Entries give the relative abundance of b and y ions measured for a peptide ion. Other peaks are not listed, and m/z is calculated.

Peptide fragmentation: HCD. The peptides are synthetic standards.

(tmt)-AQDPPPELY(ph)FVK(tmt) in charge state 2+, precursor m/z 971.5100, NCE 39
301.207	11	b1
376.276	16	y1
429.266	11	b2
475.344	5	y2
544.293	100	b3
602.814	2	y7 2+
622.413	5	y3
641.346	3	b4
651.341	6	y8 2+
699.867	3	y9 2+
865.442	3	y4
964.494	1	b7
978.526	3	y5
1204.622	5	y7
1301.674	4	y8
1398.727	8	y9

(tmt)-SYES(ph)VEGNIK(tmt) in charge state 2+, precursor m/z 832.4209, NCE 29
317.202	35	b1
376.276	100	y1
480.266	25	b2
489.360	24	y2
603.403	11	y3
609.308	38	b3
660.424	52	y4
789.467	36	y5
888.535	31	y6
1055.534	6	y7
1175.482	5	b8
1288.566	8	b9

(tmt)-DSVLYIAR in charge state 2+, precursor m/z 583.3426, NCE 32
175.119	94	y1
246.156	8	y2
345.197	31	b1
359.240	5	y3
432.229	14	b2
522.303	8	y4
531.298	34	b3
635.388	11	y5
644.382	90	b4
734.456	9	y6
807.445	100	b5
821.488	45	y7
920.529	39	b6
991.566	26	b7

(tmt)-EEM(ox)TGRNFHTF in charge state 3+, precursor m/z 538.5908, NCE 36
166.086	33	y1
267.134	36	y2
359.213	14	b1
404.193	4	y3
439.717	4	y7 2+
475.234	12	b6 2+
488.255	30	b2
532.256	51	b7 2+
551.261	3	y4
605.790	100	b8 2+
635.291	6	b3
665.304	3	y5
674.319	28	b9 2+
736.339	2	b4
793.360	2	b5
878.427	3	y7
1126.510	2	y9
1210.572	2	b8

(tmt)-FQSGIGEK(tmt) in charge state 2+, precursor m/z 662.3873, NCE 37
376.276	77	y1
377.239	80	b1
505.297	68	b2
562.340	100	y3
592.329	30	b3
649.351	57	b4
675.424	24	y4
732.445	39	y5
762.435	41	b5
819.477	76	y6
947.536	37	y7
948.499	41	b7

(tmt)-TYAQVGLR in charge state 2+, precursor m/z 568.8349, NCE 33
175.119	100	y1
288.203	3	y2
331.218	35	b1
345.224	10	y3
444.293	7	y4
494.281	17	b2
565.318	24	b3
572.352	7	y5
643.389	13	y6
693.377	48	b4
792.445	24	b5
806.452	23	y7
849.467	36	b6
962.551	17	b7

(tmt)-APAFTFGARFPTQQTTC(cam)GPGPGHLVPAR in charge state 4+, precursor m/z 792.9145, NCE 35
175.119	73	y1
301.207	60	b1
343.209	100	y3
346.714	27	y6 2+
423.751	27	y8 2+
442.277	40	y4
452.262	13	y9 2+
469.297	27	b3
500.788	53	y10 2+
529.299	33	y11 2+
555.361	53	y5
574.824	27	b9 2+
609.314	13	y12 2+
616.366	27	b4
648.359	20	b10 2+
692.420	27	y6
696.885	7	b11 2+
717.413	27	b5
747.409	47	b12 2+
749.442	27	y7
811.438	67	b13 2+
846.494	67	y8
872.099	27	b23 3+
875.467	67	b14 2+
903.516	40	y9
909.794	13	b24 3+
925.991	40	b15 2+
942.816	13	b25 3+
976.515	40	b16 2+
1000.569	53	y10
1056.530	47	b17 2+
1057.590	67	y11
1085.041	60	b18 2+
1162.078	33	b20 2+
1217.621	40	y12
1239.115	13	b22 2+
1318.668	20	y13